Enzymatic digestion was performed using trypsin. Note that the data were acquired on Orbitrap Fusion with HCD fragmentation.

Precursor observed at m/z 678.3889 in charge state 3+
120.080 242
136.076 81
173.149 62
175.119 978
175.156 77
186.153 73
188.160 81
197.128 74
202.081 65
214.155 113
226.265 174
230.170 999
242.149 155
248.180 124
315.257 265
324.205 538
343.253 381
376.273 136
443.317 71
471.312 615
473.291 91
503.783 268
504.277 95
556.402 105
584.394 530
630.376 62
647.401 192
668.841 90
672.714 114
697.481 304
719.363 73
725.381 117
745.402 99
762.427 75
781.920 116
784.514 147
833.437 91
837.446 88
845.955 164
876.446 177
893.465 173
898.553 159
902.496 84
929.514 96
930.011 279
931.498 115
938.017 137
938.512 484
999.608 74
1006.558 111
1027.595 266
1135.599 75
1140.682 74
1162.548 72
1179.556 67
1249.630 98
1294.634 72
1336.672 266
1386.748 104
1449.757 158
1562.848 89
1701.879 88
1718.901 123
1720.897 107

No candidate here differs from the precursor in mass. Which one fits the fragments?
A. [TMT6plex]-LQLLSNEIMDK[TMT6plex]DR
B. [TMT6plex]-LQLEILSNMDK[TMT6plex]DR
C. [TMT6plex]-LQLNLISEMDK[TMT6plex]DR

A, peptide [TMT6plex]-LQLLSNEIMDK[TMT6plex]DR. Looking at matched b and y ions, we get 26 for A, 16 for B and 16 for C.

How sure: confident, 99%
Marked peaks: y_1 at 175.119 | internal-SN at 202.081 | internal-QL-CO at 214.155 | whole tag at 230.170 | internal-QL at 242.149 | a_1 at 315.257 | y_3++ at 324.205 | b_1 at 343.253 | a_2 at 443.317 | b_2 at 471.312 | internal-DK[TMT6plex] at 473.291 | y_6++ at 503.783 | a_3 at 556.402 | b_3 at 584.394 | y_3-NH3 at 630.376 | y_3 at 647.401 | y_9++ at 668.841 | precursor-NH3+++ at 672.714 | b_4 at 697.481 | internal-MDK[TMT6plex]D at 719.363 | y_10++ at 725.381 | y_4-NH3 at 745.402 | y_4 at 762.427 | y_11++ at 781.920 | b_5 at 784.514 | y_12-NH3++ at 837.446 | y_12++ at 845.955 | y_5-NH3 at 876.446 | y_5 at 893.465 | b_6 at 898.553 | b_12++ at 930.011 | a_7 at 999.608 | y_6 at 1006.558 | b_7 at 1027.595 | y_7 at 1135.599 | b_8 at 1140.682 | y_8 at 1249.630 | y_9 at 1336.672 | b_10 at 1386.748 | y_10 at 1449.757 | y_11 at 1562.848